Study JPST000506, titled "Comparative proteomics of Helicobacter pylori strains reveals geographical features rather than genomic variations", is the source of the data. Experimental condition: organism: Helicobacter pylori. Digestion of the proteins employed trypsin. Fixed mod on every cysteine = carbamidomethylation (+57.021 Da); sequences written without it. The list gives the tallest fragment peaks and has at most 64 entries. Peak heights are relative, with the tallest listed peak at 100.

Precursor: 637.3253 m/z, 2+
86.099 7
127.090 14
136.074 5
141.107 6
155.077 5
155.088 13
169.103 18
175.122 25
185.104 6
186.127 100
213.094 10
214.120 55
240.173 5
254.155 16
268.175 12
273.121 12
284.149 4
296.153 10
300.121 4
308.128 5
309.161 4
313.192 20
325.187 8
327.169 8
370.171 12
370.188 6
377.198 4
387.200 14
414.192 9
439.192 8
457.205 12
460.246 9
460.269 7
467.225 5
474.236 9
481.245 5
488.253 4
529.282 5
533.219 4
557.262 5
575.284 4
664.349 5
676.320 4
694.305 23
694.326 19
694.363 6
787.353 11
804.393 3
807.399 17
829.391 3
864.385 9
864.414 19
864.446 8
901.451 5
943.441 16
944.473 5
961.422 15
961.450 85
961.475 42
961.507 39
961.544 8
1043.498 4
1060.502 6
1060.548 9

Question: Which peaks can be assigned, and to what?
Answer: y1 +R at 175.12; y3 +PD at 387.20; y4 +S at 474.24; y6 +GY at 694.31; y7 +I at 807.40; y8 +G at 864.41; y9 +P at 961.48; y9++ at 481.25; y10 +V at 1060.55; b2 +NV at 214.12; b3 +V at 313.19; y2-NH3 at 273.12; y3-NH3 at 370.17; y4-NH3 at 457.21; y6-H2O at 676.32; y9-H2O at 943.44; y9-NH3 at 944.47; y10-NH3 at 1043.50; b3-NH3 at 296.15; a2 at 186.13; internal VPG at 254.16; internal SPD at 300.12; internal GYS at 308.13; internal PGIG at 325.19; internal PGIGY at 488.25; internal PGIGYS at 575.28; immonium L/I at 86.10; immonium Y at 136.07

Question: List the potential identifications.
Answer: NVVPGIGYSPDR
Est. probability: 99%

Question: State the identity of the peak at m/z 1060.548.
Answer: m/z 1060.548 is due to y10, that is, the last 10 residues (VPGIGYSPDR), charge 1+.

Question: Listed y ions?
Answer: y1, y3, y4, y6, y7, y8, y9 and y10.

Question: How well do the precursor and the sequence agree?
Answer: A theoretical m/z of 637.3304 puts the error at -8.0 ppm.